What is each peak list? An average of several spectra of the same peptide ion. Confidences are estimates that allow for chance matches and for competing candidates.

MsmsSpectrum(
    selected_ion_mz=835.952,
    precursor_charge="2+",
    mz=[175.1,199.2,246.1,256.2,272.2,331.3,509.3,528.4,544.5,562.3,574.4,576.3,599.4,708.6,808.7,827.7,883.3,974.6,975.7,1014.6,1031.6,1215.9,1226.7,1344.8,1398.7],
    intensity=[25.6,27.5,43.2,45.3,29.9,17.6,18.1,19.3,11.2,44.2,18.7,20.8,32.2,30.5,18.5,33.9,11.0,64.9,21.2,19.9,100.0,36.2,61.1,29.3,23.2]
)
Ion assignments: 175.1 y1 | 974.6 y8 | 1031.6 y9 | 1215.9 y11 | 1344.8 y12 | 708.6 y13^2+ | 256.2 b3 | 599.4 y11-18^2+ | 1398.7 y13-17 | 509.3 b6-18 or y4-17 | 1014.6 y9-17 or b11-18 | 975.7 y8 iso1
Suggested sequence: SPAAEALGPTHLLHTR, probability 90%
PTMs: none; Molecular formula: C73H119N23O22; Monoisotopic mass: 1669.8900 Da; Cleavages seen: 6 of 15; Residues the ladder does not order: S1-A3, A6-L7, P9-T15

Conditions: Sample source (organism): Zea mays. MS/MS fragmentation: HCD. MS2 resolution: low (0.5 m/z tolerance).